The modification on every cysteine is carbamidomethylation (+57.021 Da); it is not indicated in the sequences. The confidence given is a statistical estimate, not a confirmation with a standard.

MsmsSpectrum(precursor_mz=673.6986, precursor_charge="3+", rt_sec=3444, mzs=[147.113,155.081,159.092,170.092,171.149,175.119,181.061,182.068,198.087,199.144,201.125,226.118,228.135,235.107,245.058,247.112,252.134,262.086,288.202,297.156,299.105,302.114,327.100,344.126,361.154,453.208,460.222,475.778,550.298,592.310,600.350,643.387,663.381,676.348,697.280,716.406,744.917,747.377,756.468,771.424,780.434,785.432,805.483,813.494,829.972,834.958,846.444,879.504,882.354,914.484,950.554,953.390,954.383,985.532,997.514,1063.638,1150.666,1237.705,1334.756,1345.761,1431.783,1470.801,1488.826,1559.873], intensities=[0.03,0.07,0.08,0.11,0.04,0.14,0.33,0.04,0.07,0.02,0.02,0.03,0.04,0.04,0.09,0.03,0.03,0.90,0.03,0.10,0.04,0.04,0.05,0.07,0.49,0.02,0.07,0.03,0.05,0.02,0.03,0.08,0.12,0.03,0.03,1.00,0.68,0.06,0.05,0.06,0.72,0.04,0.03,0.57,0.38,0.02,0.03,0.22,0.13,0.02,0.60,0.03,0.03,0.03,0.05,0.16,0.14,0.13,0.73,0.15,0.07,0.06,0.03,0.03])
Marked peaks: 716.406: y13++, 262.086: b2, 1334.756: y12, 780.434: y15++, 744.917: y14++, 950.554: y8, 813.494: y7, 361.154: b3, 829.972: y16++, 879.504: y17++, 1063.638: y9, 1150.666: y10, 175.119: y1, 1237.705: y11, 297.156: b3-CH4SO, 245.058: b2-NH3, 643.387: y5, 460.222: b4, 344.126: b3-NH3, 198.087: b2-CH4SO, 155.081: int. GP, 771.424: y15-H2O++, 756.468: y6, 171.149: int. VV-CO, 228.135: int. LN, 226.118: int. AGP, 1488.826: y14, 475.778: y8++, 1559.873: y15, 288.202: y2, 247.112: int. M[Oxidation]V, 252.134: int. GPP, 201.125: int. SL, 199.144: int. VV
Candidate: NM[Oxidation]VVAGPPSSLHGLNLQLR
Chance of being right: 99%
Modifications: oxidation on M2 | Chemical formula: C87H147N27O26S | Mass error: +0.4 ppm | Share of listed intensity explained: 81% | Cleavages seen: 15 of 18 | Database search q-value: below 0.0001 | Species: Sordaria macrospora | Observed mass: 2018.074 Da
Apparently also in the isolation window: HVELALWDTAGQEDYDR, 3+, precursor 673.31. Ions: 453.208: y3, 550.298: b5, 663.381: b6, 697.280: y5, 882.354: y7, 953.390: y8

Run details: Organism(s): Sordaria macrospora. Sample details: strain: R19027 (wild type); genotype: wild type; genome: PRJNA391581; material: mycelium; time: 7 days; medium: BMM liquid medium; method: trypsin digestion, pH 8. The digestion used trypsin.